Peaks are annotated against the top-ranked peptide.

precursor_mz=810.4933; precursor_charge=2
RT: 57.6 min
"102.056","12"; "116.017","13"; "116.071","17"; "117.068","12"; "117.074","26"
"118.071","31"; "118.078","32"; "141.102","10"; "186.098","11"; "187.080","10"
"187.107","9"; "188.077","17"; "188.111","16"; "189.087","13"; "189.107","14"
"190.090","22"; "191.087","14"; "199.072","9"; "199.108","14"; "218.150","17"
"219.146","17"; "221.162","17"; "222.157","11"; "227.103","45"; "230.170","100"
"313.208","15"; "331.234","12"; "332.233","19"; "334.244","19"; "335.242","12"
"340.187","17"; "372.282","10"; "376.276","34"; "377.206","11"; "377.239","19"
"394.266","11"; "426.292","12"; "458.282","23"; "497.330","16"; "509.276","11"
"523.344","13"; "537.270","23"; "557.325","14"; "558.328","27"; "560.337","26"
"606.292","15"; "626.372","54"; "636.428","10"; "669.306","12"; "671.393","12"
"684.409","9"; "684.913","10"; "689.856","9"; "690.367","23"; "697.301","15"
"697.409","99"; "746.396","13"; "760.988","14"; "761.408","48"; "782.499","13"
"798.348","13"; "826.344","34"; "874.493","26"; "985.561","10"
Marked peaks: 102.06 E immonium | 230.17 cleaved tag | 376.28 y1 | 458.28 b1 | 523.34 y2 | 636.43 y3 | 671.39 b3
Peptide matches:
#1 [TMT6plex]-K[Succinyl]VNLAELFK[TMT6plex] | possible, 40%
#2 something unlisted | possible, 60%

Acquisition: Sample origin: Mus musculus. Recorded for this sample: strain: C57BL/6 background; material: tibialis anterior muscle; health: mixed: healthy and Duchenne muscular dystrophy models; time: 16 weeks of age; multiplexed genotypes: wild type, mdx, mdx52 (3 mice each); fraction: IEF fraction 53. Enzyme: trypsin. Setup: Q Exactive, HCD.